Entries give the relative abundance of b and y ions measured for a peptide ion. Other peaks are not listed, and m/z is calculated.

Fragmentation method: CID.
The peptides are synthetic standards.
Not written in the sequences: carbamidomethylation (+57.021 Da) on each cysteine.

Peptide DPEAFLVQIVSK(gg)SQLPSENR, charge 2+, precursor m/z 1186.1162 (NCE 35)
413.167 20 b4
418.204 10 y3
505.237 20 y4
560.235 70 b5
602.289 999 y5
673.319 180 b6
715.373 280 y6
772.388 250 b7
843.432 130 y7
885.475 30 b15 2+
900.446 130 b8
906.502 20 y15 2+
930.464 529 y8
980.037 40 y16 2+
1013.530 300 b9
1015.555 50 y17 2+
1080.076 20 y18 2+
1099.060 10 b19 2+
1112.599 310 b10
1128.603 390 y19 2+
1172.602 80 y9
1199.631 40 b11
1259.634 460 y10
1358.702 320 y11
1441.769 70 b12
1471.786 150 y12
1528.801 30 b13
1599.845 230 y13
1656.859 60 b14
1698.913 100 y14
1769.943 360 b15
1811.997 40 y15
1959.066 10 y16

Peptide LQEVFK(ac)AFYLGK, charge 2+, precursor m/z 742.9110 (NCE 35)
242.150 180 b2
317.218 140 y3
371.193 170 b3
470.261 200 b4
480.282 350 y4
508.284 30 y8 2+
557.818 10 y9 2+
617.329 100 b5
622.340 60 y10 2+
627.350 290 y5
641.348 30 b10 2+
669.858 30 b11 2+
686.369 130 y11 2+
698.387 460 y6
787.435 180 b6
858.472 150 b7
868.493 370 y7
1005.540 240 b8
1015.561 889 y8
1114.630 420 y9
1168.604 190 b9
1243.672 999 y10
1281.688 260 b10
1338.709 80 b11

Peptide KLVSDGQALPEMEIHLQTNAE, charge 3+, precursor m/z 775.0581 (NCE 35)
242.186 11 b2
333.140 32 y3
341.255 21 b3
400.219 21 b8 2+
428.287 21 b4
434.188 96 y4
456.761 43 b9 2+
505.287 11 b10 2+
527.762 21 y9 2+
543.314 43 b5
562.247 32 y5
569.809 21 b11 2+
593.282 21 y10 2+
600.335 32 b6
635.329 64 b12 2+
675.331 53 y6
699.850 106 b13 2+
706.330 202 y12 2+
728.394 74 b7
756.392 298 b14 2+
762.872 96 y13 2+
798.390 21 y14 2+
799.431 106 b8
812.390 43 y7
824.922 64 b15 2+
862.420 43 y15 2+
881.464 181 b16 2+
890.930 43 y16 2+
912.515 255 b9
925.474 85 y8
945.493 999 b17 2+
948.444 32 y17 2+
991.960 21 y18 2+
996.017 213 b18 2+
1009.568 11 b10
1041.494 64 y19 2+
1053.038 648 b19 2+
1054.516 170 y9
1088.557 755 b20 2+
1098.036 117 y20 2+
1138.610 21 b11
1185.557 21 y10
1411.652 21 y12